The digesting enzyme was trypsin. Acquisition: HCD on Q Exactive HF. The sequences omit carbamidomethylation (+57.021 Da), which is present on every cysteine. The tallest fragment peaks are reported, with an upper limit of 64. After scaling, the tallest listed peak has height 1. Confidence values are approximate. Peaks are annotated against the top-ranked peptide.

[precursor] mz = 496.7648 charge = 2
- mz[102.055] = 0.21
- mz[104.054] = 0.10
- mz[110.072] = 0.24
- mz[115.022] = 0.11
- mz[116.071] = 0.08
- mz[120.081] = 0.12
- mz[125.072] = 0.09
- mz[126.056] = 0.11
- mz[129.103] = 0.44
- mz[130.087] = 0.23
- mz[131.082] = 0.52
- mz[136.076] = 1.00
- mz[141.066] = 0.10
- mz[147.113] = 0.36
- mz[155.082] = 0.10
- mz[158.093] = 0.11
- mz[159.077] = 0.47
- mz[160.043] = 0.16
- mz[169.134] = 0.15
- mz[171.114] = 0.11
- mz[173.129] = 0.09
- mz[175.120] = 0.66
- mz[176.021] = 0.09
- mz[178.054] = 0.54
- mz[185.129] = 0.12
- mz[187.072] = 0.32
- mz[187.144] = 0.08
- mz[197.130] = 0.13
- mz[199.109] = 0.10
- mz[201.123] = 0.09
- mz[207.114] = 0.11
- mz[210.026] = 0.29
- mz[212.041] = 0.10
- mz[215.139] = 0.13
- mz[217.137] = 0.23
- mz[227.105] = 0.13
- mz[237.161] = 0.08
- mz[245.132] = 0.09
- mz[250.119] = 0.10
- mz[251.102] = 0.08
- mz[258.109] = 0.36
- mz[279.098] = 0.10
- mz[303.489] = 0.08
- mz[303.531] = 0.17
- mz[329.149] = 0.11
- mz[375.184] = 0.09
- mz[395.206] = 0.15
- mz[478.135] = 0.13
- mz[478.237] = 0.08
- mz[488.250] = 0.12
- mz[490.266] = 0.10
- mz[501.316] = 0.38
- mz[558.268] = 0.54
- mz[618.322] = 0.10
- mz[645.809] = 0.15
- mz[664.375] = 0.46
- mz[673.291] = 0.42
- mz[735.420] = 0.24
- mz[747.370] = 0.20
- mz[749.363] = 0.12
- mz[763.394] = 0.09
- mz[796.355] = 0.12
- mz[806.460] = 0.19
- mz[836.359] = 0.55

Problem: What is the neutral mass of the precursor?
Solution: Take the m/z, subtract 1.00728, multiply what remains by 2, and you get 991.515 Da.

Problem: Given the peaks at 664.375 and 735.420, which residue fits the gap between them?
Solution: The peaks are 71.045 apart, matching alanine (A) with residue mass 71.037.

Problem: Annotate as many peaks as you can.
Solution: 136.076 = Imm-Y | 175.120 = y1 | 159.077 = a2 | 664.375 = y6 | 501.316 = y5 | 258.109 = b3 | 187.072 = b2 | 735.420 = y7 | 102.055 = Imm-E | 747.370 = b8 | 806.460 = y8 | 488.250 = parent-NH3++ | 158.093 = y1-NH3 | 329.149 = b4

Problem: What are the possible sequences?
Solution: GEAAYGVVAR (confidence 99%)

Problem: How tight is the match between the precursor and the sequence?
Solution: Calculated m/z 496.7616 implies an error of +6.4 ppm.

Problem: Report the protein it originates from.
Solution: adenosine deaminase (add, A0ABT6TEQ9, Cohnella hashimotonis), residues 127 to 136.

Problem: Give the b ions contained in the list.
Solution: b2, b3, b4 and b8.